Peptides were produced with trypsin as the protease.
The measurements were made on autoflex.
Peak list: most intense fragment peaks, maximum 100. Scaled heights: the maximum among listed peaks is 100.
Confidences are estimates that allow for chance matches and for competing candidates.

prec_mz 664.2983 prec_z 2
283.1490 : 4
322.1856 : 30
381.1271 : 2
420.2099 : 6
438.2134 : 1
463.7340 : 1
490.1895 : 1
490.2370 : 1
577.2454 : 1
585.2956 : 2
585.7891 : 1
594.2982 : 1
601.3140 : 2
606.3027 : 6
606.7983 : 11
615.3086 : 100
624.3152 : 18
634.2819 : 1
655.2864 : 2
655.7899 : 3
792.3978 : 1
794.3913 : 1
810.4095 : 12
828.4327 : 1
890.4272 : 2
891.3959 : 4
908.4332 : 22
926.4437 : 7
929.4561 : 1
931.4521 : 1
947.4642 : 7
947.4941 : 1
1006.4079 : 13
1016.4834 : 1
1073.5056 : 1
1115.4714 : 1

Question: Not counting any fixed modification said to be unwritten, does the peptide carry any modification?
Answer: Yes. Modification(s): phosphorylation on S3.

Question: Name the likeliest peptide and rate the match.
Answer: RGS(ph)HPYIDFR
Conf.: almost certain, 99%
Runners-up: nothing close

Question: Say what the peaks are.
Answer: [(283.1490, "b3-H3PO4"), (322.1856, "y2"), (381.1271, "b3"), (420.2099, "b4-H3PO4"), (577.2454, "b9++"), (615.3086, "precursor-H3PO4++"), (655.2864, "precursor-H2O++"), (655.7899, "precursor-NH3++"), (792.3978, "y6-H2O"), (810.4095, "y6"), (891.3959, "b7"), (908.4332, "b8-H3PO4"), (929.4561, "y7-H2O"), (947.4642, "y7"), (1006.4079, "b8"), (1016.4834, "y8-H3PO4"), (1073.5056, "y9-H3PO4")]

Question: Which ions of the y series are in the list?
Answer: y2, y6 and y7.

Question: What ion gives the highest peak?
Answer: m/z 615.3086 = precursor-H3PO4++; the whole peptide after loss of phosphoric acid.